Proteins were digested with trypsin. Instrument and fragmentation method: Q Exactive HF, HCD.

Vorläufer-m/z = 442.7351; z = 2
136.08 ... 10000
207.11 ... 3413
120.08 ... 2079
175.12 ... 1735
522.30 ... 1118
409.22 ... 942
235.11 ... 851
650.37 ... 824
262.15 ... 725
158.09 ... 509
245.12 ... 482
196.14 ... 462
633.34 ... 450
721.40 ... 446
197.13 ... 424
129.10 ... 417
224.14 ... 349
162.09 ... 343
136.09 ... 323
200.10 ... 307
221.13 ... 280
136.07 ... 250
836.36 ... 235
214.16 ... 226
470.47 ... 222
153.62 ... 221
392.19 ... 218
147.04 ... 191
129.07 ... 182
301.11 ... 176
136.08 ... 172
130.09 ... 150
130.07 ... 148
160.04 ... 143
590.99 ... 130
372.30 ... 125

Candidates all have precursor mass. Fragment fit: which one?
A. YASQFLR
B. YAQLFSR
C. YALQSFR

Candidate B, YAQLFSR. Compare the matched b and y ions: 4 for A, 7 for B and 5 for C.

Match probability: 0.99
Peak labels:
175.12 y(1) +R
262.15 y(2) +S
409.22 y(3) +F
522.30 y(4) +L
650.37 y(5) +Q
721.40 y(6) +A
235.11 b(2) +YA
158.09 y(1)-17
245.12 y(2)-17
392.19 y(3)-17
633.34 y(5)-17
207.11 a(2)
200.10 internal AQ
120.08 imm(F)
136.08 imm(Y)